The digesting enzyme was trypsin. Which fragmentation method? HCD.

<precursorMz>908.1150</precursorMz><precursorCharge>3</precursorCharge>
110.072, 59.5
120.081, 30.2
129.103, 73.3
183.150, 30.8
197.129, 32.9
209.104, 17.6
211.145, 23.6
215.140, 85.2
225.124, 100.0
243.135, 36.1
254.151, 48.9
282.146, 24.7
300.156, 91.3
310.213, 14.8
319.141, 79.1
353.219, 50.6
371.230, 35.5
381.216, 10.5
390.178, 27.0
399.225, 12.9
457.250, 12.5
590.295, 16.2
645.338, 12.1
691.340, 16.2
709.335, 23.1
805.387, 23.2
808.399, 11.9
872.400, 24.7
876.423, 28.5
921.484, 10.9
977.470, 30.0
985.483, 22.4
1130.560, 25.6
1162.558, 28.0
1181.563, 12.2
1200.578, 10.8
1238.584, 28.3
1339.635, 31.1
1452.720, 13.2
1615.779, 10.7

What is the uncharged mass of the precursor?
Applying (m/z − 1.00728) × 3 yields 2721.323 Da.

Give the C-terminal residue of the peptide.
Tyrosine (Y).

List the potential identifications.
ELGVPIVM[Oxidation]HDYLTGGFTANTSLAHY
How sure: 0.90
Competing matches: ELGVP[Oxidation]IVMHDYLTGGFTANTSLAHY [0.05]

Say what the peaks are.
immonium H (110.072), immonium F (120.081), internal PI-CO (183.150), internal VP (197.129), internal AH (209.104), internal PI (211.145), a2 (215.140), b2-H2O (225.124), b2 (243.135), internal GVP (254.151), b3-H2O (282.146), b3 (300.156), internal VPI (310.213), y2 (319.141), a4 (371.230), b4-H2O (381.216), y3 (390.178), b4 (399.225), internal PIVM[Oxidation] (457.250), y5 (590.295), y6 (691.340), internal PIVM[Oxidation]HD (709.335), y7 (805.387), y15^2 (808.399), y8 (876.423), y9 (977.470), y21-CH4SO^2 (1130.560), y21^2 (1162.558), y11 (1181.563), y12 (1238.584), y13 (1339.635), y14 (1452.720), y15 (1615.779)

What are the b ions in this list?
b2, b3 and b4.

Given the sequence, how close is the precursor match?
Compared with the calculated m/z (908.1109), the error amounts to +4.5 ppm.